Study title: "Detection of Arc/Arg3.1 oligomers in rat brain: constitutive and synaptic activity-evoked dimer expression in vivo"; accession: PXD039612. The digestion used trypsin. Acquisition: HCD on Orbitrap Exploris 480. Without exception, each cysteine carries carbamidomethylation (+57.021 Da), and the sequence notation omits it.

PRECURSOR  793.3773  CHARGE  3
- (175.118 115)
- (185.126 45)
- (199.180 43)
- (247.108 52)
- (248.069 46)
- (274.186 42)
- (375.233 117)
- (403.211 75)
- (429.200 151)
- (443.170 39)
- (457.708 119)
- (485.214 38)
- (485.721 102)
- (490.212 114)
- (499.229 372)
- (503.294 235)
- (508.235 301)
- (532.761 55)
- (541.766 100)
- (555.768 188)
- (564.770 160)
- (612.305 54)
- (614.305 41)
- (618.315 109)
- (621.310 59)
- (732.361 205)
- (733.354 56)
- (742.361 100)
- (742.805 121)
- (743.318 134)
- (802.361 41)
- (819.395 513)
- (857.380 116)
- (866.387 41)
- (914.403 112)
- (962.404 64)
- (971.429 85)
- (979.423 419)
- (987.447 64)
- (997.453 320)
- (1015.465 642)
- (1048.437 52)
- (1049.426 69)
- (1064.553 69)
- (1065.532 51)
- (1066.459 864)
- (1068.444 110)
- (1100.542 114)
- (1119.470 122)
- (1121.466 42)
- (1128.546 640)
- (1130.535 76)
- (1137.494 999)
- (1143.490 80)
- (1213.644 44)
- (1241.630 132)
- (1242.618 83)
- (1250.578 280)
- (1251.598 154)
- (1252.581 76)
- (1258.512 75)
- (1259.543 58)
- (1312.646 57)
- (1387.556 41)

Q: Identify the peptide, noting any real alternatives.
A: M(+15.99)VRPNQDGTLIASCSNDQTVR [firm]

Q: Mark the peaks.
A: y1 at 175.118, IA internal at 185.126, b2 at 247.108, SC internal at 248.069, y2 at 274.186, y3 at 375.233, b3 at 403.211, b7++ at 429.200, b8++ at 457.708, y8++ at 490.212, b9-H2O++ at 499.229, y4 at 503.294, b9++ at 508.235, b10-H2O++ at 555.768, b10++ at 564.770, b11-H2O++ at 612.305, b5 at 614.305, y5 at 618.315, b11++ at 621.310, y6 at 732.361, b6 at 742.361, y7-NH3 at 802.361, y7 at 819.395, b7 at 857.380, b8 at 914.403, y8-NH3 at 962.404, y8 at 979.423, b9-H2O at 997.453, b9 at 1015.465, y9-H2O at 1048.437, y9-NH3 at 1049.426, y9 at 1066.459, a10 at 1100.542, y10-H2O at 1119.470, b10 at 1128.546, y10 at 1137.494, b11 at 1241.630, y11 at 1250.578, b12 at 1312.646

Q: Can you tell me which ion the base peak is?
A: The peak at m/z 1137.494 comes from y10, that is, the last 10 residues (ASCSNDQTVR), charge 1+.

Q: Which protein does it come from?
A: Platelet-activating factor acetylhydrolase IB subunit alpha (Pafah1b1, P63004), residues 239 to 259.

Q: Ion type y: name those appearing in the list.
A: y1, y2, y3, y4, y5, y6, y7, y8, y9, y10 and y11.